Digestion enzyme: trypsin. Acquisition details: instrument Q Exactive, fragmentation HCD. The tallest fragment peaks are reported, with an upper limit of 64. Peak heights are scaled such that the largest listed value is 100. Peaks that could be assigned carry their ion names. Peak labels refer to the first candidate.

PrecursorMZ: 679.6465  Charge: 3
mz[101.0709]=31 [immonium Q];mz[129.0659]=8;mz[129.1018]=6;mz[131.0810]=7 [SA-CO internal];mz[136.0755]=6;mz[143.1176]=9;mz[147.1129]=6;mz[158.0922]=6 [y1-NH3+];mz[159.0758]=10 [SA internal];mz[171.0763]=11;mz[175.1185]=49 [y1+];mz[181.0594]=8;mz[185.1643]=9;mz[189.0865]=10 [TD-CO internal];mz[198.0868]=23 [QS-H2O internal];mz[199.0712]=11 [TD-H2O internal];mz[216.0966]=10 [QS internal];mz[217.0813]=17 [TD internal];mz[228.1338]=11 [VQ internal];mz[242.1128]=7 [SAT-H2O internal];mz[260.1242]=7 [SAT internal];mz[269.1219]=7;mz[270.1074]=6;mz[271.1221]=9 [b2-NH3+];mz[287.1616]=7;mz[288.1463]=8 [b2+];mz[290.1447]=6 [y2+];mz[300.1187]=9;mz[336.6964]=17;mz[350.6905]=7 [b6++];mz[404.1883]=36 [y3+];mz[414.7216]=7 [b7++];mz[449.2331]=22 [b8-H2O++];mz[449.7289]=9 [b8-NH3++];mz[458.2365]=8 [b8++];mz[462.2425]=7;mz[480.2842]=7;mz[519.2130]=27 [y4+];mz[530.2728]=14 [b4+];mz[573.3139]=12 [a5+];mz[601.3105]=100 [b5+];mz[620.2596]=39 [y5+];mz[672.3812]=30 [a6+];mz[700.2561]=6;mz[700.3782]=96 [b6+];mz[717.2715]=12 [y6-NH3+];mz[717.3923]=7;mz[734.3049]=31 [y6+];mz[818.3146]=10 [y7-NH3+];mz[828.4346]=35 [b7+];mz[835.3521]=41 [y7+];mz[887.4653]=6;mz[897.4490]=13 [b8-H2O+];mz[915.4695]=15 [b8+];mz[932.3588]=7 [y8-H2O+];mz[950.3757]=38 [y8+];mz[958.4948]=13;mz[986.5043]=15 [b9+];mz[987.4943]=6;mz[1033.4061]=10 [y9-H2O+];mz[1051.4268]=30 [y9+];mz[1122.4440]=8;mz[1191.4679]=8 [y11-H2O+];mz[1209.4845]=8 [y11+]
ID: MRELAVQSATDTNTDNDR (prob. 0.99)
Modified residues: none; Molecular formula: C79H133N27O34S; Share of listed intensity explained: 84%; Observed mass: 2035.918 Da; Order not fixed by the main ion series: M1-R2, E3-L4